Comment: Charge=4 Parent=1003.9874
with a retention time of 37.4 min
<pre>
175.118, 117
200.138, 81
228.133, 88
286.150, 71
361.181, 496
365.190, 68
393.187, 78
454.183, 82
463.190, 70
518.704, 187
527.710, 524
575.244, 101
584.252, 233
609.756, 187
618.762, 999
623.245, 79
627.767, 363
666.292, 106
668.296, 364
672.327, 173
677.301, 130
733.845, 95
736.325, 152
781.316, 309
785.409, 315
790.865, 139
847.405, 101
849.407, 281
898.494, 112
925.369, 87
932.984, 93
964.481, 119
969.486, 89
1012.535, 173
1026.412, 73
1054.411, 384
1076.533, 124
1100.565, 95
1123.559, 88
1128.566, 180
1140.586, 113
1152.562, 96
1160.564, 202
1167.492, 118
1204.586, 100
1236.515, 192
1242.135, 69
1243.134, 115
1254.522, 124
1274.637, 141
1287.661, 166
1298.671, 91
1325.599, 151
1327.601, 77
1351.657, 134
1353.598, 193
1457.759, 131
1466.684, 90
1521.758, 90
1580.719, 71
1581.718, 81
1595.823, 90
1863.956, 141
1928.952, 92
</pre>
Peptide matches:
  ERHNEDGSELSVLNLGPTHPATHGIFQNILLM[Oxidation]DGER 98%
PTMs: oxidation on M32; Elemental formula: C171H270N52O58S; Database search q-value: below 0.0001; Protein's organism: Flavobacterium johnsoniae; Precursor neutral mass: 4011.920 Da
Ions assigned: 175.118 = y1+ | 200.138 = internal LN-CO | 228.133 = internal LN | 286.150 = b2+ | 361.181 = y3+ | 393.187 = internal GPTH | 454.183 = b8-H2O++ | 463.190 = b8++ | 518.704 = b9-H2O++ | 527.710 = b9++ | 575.244 = b10-H2O++ | 584.252 = b10++ | 618.762 = b11-H2O++ | 623.245 = y5+ | 627.767 = b11++ | 666.292 = b5+ | 668.296 = b12-H2O++ | 672.327 = y6-CH4SO+ | 677.301 = b12++ | 733.845 = b13++ | 736.325 = y6+ | 781.316 = b6+ | 785.409 = y7-CH4SO+ | 790.865 = b14++ | 847.405 = b15++ | 849.407 = y7+ | 898.494 = y8-CH4SO+ | 925.369 = b8+ | 964.481 = y17++ | 1012.535 = y9-CH4SO+ | 1026.412 = a9+ | 1054.411 = b9+ | 1076.533 = y9+ | 1128.566 = y21-CH4SO++ | 1140.586 = y10-CH4SO+ | 1160.564 = y21++ | 1167.492 = b10+ | 1204.586 = y10+ | 1236.515 = b11-H2O+ | 1254.522 = b11+ | 1287.661 = y11-CH4SO+ | 1325.599 = a12+ | 1351.657 = y11+ | 1353.598 = b12+ | 1457.759 = y13-CH4SO+ | 1466.684 = b13+ | 1521.758 = y13+ | 1580.719 = b14+ | 1581.718 = b14+ isotope | 1863.956 = y17-CH4SO+

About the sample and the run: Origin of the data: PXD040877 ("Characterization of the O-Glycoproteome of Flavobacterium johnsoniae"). The sample was obtained from Flavobacterium johnsoniae UW101. Conditions of this sample: strain: UW101; material: soluble fraction; extract: SDS-PAGE gel bands, trypsin digest. Protease: trypsin. Run on Orbitrap Fusion Lumos.